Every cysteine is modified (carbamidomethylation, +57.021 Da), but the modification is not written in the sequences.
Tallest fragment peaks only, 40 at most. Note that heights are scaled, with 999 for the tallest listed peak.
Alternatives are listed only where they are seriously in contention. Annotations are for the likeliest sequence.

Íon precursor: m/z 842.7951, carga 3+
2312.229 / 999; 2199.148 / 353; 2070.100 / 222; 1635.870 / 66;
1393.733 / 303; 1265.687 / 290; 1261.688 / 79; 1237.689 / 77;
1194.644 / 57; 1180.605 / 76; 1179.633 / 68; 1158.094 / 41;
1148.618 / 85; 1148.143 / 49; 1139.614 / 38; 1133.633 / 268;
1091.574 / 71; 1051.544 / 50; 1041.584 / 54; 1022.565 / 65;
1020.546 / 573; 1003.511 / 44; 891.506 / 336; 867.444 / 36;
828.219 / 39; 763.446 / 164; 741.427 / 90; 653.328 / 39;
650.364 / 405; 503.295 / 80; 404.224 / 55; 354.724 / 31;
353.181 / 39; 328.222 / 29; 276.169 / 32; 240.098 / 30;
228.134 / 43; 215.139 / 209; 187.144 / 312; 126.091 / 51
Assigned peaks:
| m/z | ion |
|---|---|
| 276.169 | y2 |
| 404.224 | y3 |
| 503.295 | y4 |
| 650.364 | y5 |
| 763.446 | y6 |
| 891.506 | y7 |
| 1020.546 | y8 |
| 1133.633 | y9 |
| 1261.688 | y10 |
| 2070.100 | y17 |
| 2199.148 | y18 |
| 2312.229 | y19 |
| 215.139 | b2 |
| 328.222 | b3 |
| 741.427 | b6 |
| 1194.644 | b10 |
| 1265.687 | b11 |
| 1393.733 | b12 |
| 1635.870 | b14 |
| 1003.511 | y8-17 |
| 1091.574 | y18-17^2 |
| 187.144 | a2 |
| 1237.689 | a11 |
| 228.134 | GK(+42.01) internal |
| 653.328 | PEGK(+42.01)AQ internal |
| 126.091 | K(ac)-17 immonium |
Candidate: TLLEQRPEGK(+42.01)AQIEQIFVQTR
P(correct): 90%
Modifications: acetylation on K10 | Mass error: +1.3 ppm | Matched intensity: 88% | Cleavages seen: 14 of 20 | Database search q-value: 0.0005 | Species: Staphylococcus aureus | Observed mass: 2525.363 Da

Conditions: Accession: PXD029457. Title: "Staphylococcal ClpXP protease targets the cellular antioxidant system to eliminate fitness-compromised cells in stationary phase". In terms of species, the sample is from Staphylococcus aureus. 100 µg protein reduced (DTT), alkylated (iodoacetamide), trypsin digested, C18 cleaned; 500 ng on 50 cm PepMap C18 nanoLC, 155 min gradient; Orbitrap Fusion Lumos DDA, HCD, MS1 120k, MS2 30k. Digested with trypsin. The instrument used was Orbitrap Fusion Lumos.